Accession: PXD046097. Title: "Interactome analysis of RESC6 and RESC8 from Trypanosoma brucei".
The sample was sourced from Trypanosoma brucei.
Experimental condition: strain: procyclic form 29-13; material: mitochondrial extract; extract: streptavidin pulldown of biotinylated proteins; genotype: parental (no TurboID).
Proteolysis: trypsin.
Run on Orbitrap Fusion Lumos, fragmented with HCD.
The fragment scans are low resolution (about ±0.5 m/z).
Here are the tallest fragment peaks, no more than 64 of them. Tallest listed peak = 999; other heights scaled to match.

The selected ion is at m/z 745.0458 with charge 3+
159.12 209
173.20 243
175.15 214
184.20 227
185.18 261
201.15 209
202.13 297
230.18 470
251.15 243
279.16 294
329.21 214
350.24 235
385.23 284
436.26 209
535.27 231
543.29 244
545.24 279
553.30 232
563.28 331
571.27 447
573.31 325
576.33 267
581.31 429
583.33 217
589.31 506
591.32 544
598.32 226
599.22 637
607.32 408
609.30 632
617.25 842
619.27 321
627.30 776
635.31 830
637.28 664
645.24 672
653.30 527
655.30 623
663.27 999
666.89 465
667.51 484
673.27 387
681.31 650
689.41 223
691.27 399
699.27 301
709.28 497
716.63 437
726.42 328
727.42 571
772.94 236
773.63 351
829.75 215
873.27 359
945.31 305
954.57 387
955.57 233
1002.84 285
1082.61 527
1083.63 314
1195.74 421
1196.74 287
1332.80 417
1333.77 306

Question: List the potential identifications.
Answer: NDDGSSILVHLQGAHLTNWR
Reliability: 99%

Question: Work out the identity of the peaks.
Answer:
159.12 → imm. W
173.20 → b3++
175.15 → y1
202.13 → a2
230.18 → b2
385.23 → b4-NH3
576.33 → y4 or b6
598.32 → y10++
666.89 → y11++
689.41 → y5 or b7
716.63 → y12++
772.94 → b15++ or y13++
829.75 → y14++ or b16++
873.27 → y15++
945.31 → y17++
954.57 → y8
955.57 → y8 M+1
1002.84 → y18++
1082.61 → y9
1083.63 → y9 M+1
1195.74 → y10
1196.74 → y10 M+1
1332.80 → y11
1333.77 → y11 M+1

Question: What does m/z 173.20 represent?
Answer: The ion at m/z 173.20 is b3++, corresponding to the first 3 residues (NDD), charge 2+.